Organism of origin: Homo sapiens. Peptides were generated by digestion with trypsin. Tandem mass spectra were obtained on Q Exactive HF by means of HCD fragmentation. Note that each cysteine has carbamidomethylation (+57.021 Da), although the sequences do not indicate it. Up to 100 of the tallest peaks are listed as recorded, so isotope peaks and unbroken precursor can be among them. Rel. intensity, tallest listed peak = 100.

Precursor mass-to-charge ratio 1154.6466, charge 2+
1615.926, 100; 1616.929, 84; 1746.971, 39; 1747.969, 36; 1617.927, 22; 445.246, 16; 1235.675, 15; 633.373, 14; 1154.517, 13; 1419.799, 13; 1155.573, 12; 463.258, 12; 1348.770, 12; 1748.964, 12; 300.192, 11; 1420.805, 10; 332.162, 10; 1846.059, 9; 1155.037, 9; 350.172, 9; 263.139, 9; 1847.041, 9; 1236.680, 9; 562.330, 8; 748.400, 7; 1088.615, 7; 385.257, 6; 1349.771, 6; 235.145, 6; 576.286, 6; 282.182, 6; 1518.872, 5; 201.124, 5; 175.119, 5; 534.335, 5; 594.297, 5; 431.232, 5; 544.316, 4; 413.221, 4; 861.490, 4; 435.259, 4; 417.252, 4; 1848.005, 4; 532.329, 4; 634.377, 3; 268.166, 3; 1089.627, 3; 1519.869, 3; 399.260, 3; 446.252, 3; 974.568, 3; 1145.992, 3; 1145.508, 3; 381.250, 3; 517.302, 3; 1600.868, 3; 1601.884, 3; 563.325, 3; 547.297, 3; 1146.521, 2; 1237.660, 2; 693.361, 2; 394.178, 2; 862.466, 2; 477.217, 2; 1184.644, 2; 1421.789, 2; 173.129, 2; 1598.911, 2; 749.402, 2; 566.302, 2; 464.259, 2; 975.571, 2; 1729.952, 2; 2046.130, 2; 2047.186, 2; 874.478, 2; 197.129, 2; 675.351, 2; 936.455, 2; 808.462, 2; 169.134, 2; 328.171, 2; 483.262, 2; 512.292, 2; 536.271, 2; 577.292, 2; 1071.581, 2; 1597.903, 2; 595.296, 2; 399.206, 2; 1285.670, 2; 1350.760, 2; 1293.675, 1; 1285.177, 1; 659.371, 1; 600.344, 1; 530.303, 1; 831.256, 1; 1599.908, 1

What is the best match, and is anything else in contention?
YVSLVMPVALFNLIDTFPLR
Estimated confidence: very high, 99%
Could also be: none in contention

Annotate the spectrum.
y1+	175.119
y3+	385.257
y4+	532.329
y5+	633.373
y6+	748.400
y7+	861.490
y8+	974.568
y9+	1088.615
y10+	1235.675
y11+	1348.770
y12+	1419.799
y13+	1518.872
y14+	1615.926
y14++	808.462
y15+	1746.971
y16+	1846.059
y18+	2046.130
b2+	263.139
b3+	350.172
b4+	463.258
b5+	562.330
b6+	693.361
y9-NH3+	1071.581
y14-H2O+	1597.903
y14-NH3+	1598.911
y15-NH3+	1729.952
b3-H2O+	332.162
b4-H2O+	445.246
b5-H2O+	544.316
b6-H2O+	675.351
a2+	235.145
a4+	435.259
internal PV-CO	169.134
internal SL-CO	173.129
internal PV	197.129
internal SL	201.124
internal PVA	268.166
internal VSL-H2O	282.182
internal VSL	300.192
internal VMP	328.171
internal PVAL	381.250
internal MPVA	399.206
internal VSLV	399.260
internal SLVM	431.232
b4-H2O+ isotope	446.252
b4+ isotope	464.259
y5+ isotope	634.377
y6+ isotope	749.402
y8+ isotope	975.571
y9+ isotope	1089.627
y10+ isotope	1236.680
y11+ isotope	1349.771
y12+ isotope	1420.805
y13+ isotope	1519.869
y14-NH3+ isotope	1599.908
y14+ isotope	1616.929
y14+ 2nd isotope	1617.927
y15+ isotope	1747.969
y15+ 2nd isotope	1748.964

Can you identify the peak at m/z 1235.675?
Peak m/z 1235.675 -> y10+: the last 10 residues (FNLIDTFPLR), charge 1+.

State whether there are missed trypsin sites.
None were missed.

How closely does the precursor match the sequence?
The computed m/z is 1154.6423; the error is therefore +3.7 ppm.